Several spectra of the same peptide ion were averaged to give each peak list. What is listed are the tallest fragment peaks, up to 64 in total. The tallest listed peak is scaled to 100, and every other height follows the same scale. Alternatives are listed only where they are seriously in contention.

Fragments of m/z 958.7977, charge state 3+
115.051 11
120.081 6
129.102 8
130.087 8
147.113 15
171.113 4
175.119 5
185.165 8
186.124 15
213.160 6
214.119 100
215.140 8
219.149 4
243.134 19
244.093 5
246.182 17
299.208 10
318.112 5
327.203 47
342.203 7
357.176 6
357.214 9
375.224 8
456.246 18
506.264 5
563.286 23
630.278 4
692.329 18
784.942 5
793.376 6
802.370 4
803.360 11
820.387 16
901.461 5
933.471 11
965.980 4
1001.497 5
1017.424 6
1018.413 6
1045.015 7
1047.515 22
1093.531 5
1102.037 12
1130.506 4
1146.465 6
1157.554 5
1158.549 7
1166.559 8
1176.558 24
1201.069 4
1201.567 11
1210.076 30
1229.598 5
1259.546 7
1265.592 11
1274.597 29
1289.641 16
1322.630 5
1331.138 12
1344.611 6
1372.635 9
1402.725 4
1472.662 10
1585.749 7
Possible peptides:
1. [Carbamyl]-AVIESENSAERDQLLENLQEGMEVK: near certain
Mods: carbamylation on the N-terminus
Chemical formula: C118H196N34O47S
Protein: Small ribosomal subunit protein bS1 (rpsA, P0AG67)
Position in protein: 172-196
Organism: Escherichia coli
Annotation:
115.051 11 b1
120.081 6 ?
129.102 8 y1-H2O
130.087 8 y1-NH3
147.113 15 y1
171.113 4 ?
175.119 5 ?
185.165 8 internal VI-CO
186.124 15 a2
213.160 6 internal VI
214.119 100 b2
215.140 8 internal IE-CO
219.149 4 ?
243.134 19 internal IE
244.093 5 internal EN
246.182 17 y2
299.208 10 a3
318.112 5 internal EGM
327.203 47 b3
342.203 7 internal VIE
357.176 6 internal DQL
357.214 9 y3-H2O
375.224 8 y3
456.246 18 b4
506.264 5 y4
563.286 23 y5
630.278 4 ?
692.329 18 y6
784.942 5 ?
793.376 6 b14^2+
802.370 4 y7-H2O
803.360 11 y7-NH3
820.387 16 y7
901.461 5 y15^2+
933.471 11 y8
965.980 4 y16^2+
1001.497 5 y17^2+
1017.424 6 ?
1018.413 6 ?
1045.015 7 y18^2+
1047.515 22 y9
1093.531 5 y19-NH3^2+
1102.037 12 y19^2+
1130.506 4 ?
1146.465 6 ?
1157.554 5 y20-H2O^2+
1158.549 7 y10-H2O
1166.559 8 y20^2+
1176.558 24 y10
1201.069 4 y21-H2O^2+
1201.567 11 y21-NH3^2+
1210.076 30 y21^2+
1229.598 5 ?
1259.546 7 ?
1265.592 11 y22-H2O^2+
1274.597 29 y22^2+
1289.641 16 y11
1322.630 5 y23-NH3^2+
1331.138 12 y23^2+
1344.611 6 b12
1372.635 9 ?
1402.725 4 y12
1472.662 10 b13
1585.749 7 b14

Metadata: The biological material was derived from Escherichia coli. Fragmentation = HCD.